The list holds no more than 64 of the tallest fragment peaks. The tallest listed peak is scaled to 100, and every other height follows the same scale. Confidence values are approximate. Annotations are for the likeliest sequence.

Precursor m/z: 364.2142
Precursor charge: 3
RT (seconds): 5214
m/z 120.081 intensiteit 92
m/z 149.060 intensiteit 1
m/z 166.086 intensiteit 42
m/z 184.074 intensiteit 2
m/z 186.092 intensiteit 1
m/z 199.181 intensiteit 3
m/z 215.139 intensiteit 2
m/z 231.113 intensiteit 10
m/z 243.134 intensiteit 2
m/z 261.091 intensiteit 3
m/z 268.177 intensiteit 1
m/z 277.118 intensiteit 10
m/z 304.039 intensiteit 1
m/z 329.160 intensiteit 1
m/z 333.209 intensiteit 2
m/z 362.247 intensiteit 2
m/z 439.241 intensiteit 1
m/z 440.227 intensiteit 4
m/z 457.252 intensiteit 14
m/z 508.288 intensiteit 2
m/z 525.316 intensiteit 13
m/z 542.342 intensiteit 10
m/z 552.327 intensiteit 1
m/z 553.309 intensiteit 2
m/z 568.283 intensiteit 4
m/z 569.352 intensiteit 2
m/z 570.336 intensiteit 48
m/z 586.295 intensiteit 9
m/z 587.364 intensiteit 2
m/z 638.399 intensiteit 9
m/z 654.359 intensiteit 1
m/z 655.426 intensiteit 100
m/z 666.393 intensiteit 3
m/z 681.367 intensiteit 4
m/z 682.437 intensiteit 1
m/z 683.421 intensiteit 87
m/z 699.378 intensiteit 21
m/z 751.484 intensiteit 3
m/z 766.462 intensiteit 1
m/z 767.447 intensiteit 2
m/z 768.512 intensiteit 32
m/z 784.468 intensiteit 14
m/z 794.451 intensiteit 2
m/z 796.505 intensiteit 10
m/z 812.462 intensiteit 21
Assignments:
y1 +F 166.086
b4 457.252
b5 +L 570.336
b6 +I 683.421
b7 +I 796.505
y2-H2O 277.118
b2-NH3 268.177
b4-H2O 439.241
b4-NH3 440.227
b5-H2O 552.327
b5-NH3 553.309
b6-NH3 666.393
b6-H2O^2+ 333.209
a5 542.342
a6 655.426
a7 768.512
internal-IE-CO 215.139
internal-IE 243.134
internal-RGD 329.160
immonium F 120.081
Candidate: KRGDLIIEF
Certainty: 99%
Molecular formula: C50H83N13O14; Calculated mass: 1089.6182 Da; Precursor mass error: +2.3 ppm; Share of listed intensity explained: 78%; Bonds covered: 5 of 8; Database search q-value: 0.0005; Source protein: DnaJ homolog subfamily B member 1 (DNAJB1, P25685); Protein positions: 310-318; Species: Homo sapiens

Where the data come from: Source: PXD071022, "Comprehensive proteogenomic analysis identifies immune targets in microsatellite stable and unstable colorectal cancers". The sample derives from Homo sapiens. Conditions of this sample: material: primary tumor tissue (colon); clinical group: colorectal adenocarcinoma; extract: HLA class I peptides (W6/32 immunoprecipitation). Protease treatment was omitted before the peptides were measured. The data come from Orbitrap Ascend.